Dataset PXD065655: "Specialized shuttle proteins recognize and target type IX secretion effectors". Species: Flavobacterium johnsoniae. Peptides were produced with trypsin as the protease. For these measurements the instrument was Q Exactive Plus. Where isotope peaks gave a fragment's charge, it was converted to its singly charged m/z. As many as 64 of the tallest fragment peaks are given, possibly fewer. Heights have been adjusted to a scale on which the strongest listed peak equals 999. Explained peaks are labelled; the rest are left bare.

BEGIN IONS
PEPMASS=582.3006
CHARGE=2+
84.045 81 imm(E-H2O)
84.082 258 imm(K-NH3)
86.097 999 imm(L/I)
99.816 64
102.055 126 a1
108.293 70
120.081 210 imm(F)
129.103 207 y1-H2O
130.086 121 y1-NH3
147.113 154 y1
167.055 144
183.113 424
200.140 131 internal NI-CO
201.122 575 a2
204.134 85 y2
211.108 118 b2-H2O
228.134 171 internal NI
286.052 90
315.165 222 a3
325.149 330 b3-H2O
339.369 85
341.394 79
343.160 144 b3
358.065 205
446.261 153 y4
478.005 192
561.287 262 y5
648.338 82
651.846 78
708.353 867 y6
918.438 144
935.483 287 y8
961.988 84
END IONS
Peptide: EVNIFDIT[Formyl]GK
Assignment confidence: 0.90
Formula: C52H82N12O18; Calculated monoisotopic mass: 1162.5870 Da; Precursor error: -0.3 ppm; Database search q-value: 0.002; Protein match: T9SS sorting signal type C domain-containing protein (SAMN05444388_1341, A0A1M5WDX0); Position in protein: 409-418; Protein's organism: Flavobacterium johnsoniae; Neutral mass: 1162.587 Da; Stretches of unproven order: E1-V2, I7-T8